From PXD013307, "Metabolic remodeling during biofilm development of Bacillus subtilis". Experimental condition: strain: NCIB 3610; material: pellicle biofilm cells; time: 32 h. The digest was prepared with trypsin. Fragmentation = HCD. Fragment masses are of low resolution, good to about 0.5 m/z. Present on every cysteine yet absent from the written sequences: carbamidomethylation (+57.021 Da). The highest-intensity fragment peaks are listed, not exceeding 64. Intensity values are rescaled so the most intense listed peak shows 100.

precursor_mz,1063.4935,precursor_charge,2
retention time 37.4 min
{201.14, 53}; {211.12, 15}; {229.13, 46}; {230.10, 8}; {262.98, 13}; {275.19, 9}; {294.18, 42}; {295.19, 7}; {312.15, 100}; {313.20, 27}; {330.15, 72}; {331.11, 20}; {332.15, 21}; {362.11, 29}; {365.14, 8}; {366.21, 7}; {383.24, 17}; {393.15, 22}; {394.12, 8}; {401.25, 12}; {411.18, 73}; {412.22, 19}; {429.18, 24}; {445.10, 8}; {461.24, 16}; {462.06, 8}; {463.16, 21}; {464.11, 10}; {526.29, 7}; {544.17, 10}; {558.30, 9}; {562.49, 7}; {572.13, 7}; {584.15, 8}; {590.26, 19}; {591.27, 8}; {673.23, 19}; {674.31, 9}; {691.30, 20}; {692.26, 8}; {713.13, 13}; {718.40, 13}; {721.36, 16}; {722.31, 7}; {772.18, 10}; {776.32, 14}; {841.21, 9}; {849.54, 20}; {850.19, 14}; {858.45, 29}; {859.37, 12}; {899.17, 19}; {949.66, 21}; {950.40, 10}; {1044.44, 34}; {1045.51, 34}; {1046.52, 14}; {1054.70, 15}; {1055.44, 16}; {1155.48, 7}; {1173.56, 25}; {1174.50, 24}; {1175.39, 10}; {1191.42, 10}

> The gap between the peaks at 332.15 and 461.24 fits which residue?
The interval measures 129.09 and matches glutamate (E), residue mass 129.04.

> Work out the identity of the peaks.
201.14 (a2), 211.12 (b2-H2O), 229.13 (b2), 275.19 (y2), 312.15 (b3-H2O), 330.15 (b3), 332.15 (y3), 401.25 (a4), 411.18 (b4-H2O), 412.22 (b4-H2O M+1), 429.18 (b4), 461.24 (y4), 558.30 (b5-H2O), 572.13 (y5-H2O), 590.26 (y5), 591.27 (y5 M+1), 673.23 (b6-H2O), 674.31 (b6-H2O M+1), 691.30 (b6), 692.26 (b6 M+1), 718.40 (y12²⁺), 721.36 (y6), 722.31 (y6 M+1), 849.54 (y14²⁺), 858.45 (y7), 859.37 (y7 M+1), 899.17 (y15²⁺), 949.66 (y16²⁺), 1044.44 (y9), 1054.70 (prec-H2O²⁺), 1155.48 (y10-H2O), 1173.56 (y10)

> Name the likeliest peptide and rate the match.
EVTVFDVYEGEHMEEGKK (prob. 99%)

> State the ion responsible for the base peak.
m/z 312.15, ion b3-H2O, the first 3 residues (EVT), charge 1+ after loss of water.